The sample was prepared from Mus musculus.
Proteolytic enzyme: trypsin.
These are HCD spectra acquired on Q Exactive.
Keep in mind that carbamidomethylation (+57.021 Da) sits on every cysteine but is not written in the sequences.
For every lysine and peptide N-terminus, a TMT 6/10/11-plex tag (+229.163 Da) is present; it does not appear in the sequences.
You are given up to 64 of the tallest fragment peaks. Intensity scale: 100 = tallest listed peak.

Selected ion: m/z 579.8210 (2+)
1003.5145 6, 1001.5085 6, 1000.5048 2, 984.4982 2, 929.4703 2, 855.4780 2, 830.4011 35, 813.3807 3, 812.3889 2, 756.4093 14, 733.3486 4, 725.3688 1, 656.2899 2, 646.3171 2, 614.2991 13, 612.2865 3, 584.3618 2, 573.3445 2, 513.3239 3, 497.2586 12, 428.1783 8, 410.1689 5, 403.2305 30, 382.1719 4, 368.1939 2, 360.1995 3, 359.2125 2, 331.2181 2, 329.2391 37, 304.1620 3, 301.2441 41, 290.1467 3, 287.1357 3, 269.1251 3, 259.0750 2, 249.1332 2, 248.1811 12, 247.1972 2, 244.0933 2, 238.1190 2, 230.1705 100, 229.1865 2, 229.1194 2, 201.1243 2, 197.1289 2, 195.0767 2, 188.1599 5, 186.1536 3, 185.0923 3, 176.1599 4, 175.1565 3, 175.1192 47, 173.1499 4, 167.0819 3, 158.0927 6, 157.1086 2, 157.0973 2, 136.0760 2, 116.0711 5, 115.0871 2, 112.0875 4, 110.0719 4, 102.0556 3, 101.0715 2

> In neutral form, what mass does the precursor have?
1157.627 Da, from (m/z − 1.00728) × 2.

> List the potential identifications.
VPSAGDVER (very strong, 99%)

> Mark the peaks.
{"102.0556": "imm. E", "112.0875": "imm. R-NH3", "157.0973": "int. PS-CO", "157.1086": "y(1)-H2O", "158.0927": "y(1)-NH3", "167.0819": "int. PS-H2O", "175.1192": "y(1)", "185.0923": "int. PS", "201.1243": "int. VE-CO", "229.1194": "int. VE", "230.1705": "whole tag", "244.0933": "int. AGD", "287.1357": "y(2)-NH3", "301.2441": "a(1)", "304.1620": "y(2)", "329.2391": "b(1)", "403.2305": "y(3)", "428.1783": "int. PSAGD", "513.3239": "b(3)", "584.3618": "b(4)", "646.3171": "y(6)", "733.3486": "y(7)", "756.4093": "b(6)", "812.3889": "y(8)-H2O", "813.3807": "y(8)-NH3", "830.4011": "y(8)", "855.4780": "b(7)"}

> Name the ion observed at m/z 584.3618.
m/z 584.3618 corresponds to b(4), i.e. the first 4 residues (VPSA), charge 1+.

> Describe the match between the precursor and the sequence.
From the calculated m/z, 579.8194, an error of +2.7 ppm follows.